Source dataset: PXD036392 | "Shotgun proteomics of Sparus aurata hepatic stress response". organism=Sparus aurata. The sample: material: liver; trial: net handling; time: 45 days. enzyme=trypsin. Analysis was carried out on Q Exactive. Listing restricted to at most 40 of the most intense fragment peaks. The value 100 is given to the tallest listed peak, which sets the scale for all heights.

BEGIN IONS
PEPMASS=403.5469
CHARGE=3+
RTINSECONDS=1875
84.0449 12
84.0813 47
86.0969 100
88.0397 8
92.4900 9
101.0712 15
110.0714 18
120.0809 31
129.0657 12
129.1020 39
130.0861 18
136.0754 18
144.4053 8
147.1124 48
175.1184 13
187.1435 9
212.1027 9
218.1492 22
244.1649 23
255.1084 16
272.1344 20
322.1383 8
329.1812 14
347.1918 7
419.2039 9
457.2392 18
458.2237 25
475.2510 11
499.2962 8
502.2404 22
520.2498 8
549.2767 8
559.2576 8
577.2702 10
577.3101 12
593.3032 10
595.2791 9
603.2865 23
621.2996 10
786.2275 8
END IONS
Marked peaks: 86.10 Imm-L/I; 147.11 y(1); 84.08 Imm-K-17; 129.10 y(1)-18; 120.08 Imm-F; 458.22 y(4)-17; 603.29 b(5)-18; 502.24 b(4)-18; 218.15 y(2); 272.13 b(2); 130.09 y(1)-17; 457.24 y(4)-18; 255.11 b(2)-17; 101.07 Imm-Q; 329.18 y(3)-18; 84.04 Imm-E-18; 475.25 y(4); 621.30 b(5); 593.30 a(5); 419.20 b(3); 520.25 b(4); 88.04 a(1); 347.19 y(3)
Best match: DRFTTLQEAK
Probability correct: 0.99
Modified residues: none
Chemical formula: C52H85N15O18
Calculated monoisotopic mass: 1207.6197 Da
Error: -0.7 ppm
Share of listed intensity explained: 74%
Observed mass: 1207.619 Da